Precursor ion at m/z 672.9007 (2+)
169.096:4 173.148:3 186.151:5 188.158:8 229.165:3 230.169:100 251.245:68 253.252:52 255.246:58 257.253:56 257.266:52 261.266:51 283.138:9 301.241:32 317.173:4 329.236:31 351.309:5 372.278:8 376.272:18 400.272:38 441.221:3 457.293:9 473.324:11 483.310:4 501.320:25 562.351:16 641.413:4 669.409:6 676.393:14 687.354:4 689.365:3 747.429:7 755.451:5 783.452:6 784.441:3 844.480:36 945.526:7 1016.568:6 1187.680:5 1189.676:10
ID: (+229.16)-VATPANWK(+229.16)
Certainty: high
Other possibilities: none in contention
Monoisotopic mass: 1343.7967 Da; Precursor error: -7.3 ppm; Backbone bonds with an ion: 7 of 7; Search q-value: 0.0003; Organism: Mytilus galloprovincialis; Measured neutral mass: 1343.787 Da; Stretches of unproven order: none
Fragment assignments:
169.096 4 unknown
173.148 3 unknown
186.151 5 unknown
188.158 8 unknown
229.165 3 unknown
230.169 100 whole tag
251.245 68 unknown
253.252 52 unknown
255.246 58 unknown
257.253 56 unknown
257.266 52 unknown
261.266 51 unknown
283.138 9 int(PAN)
301.241 32 a1
317.173 4 unknown
329.236 31 b1
351.309 5 unknown
372.278 8 a2
376.272 18 y1
400.272 38 b2
441.221 3 unknown
457.293 9 unknown
473.324 11 a3
483.310 4 b3-H2O
501.320 25 b3
562.351 16 y2
641.413 4 a5
669.409 6 b5
676.393 14 y3
687.354 4 unknown
689.365 3 unknown
747.429 7 y4
755.451 5 a6
783.452 6 b6
784.441 3 unknown
844.480 36 y5
945.526 7 y6
1016.568 6 y7
1187.680 5 unknown
1189.676 10 unknown

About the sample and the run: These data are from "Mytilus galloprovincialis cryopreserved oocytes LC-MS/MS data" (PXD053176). The sample originates from Mytilus galloprovincialis. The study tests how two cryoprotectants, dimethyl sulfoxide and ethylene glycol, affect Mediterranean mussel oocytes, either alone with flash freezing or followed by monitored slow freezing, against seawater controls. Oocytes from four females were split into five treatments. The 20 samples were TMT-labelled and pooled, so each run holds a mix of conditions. The digestion used trypsin. Instrument | LTQ Orbitrap Elite.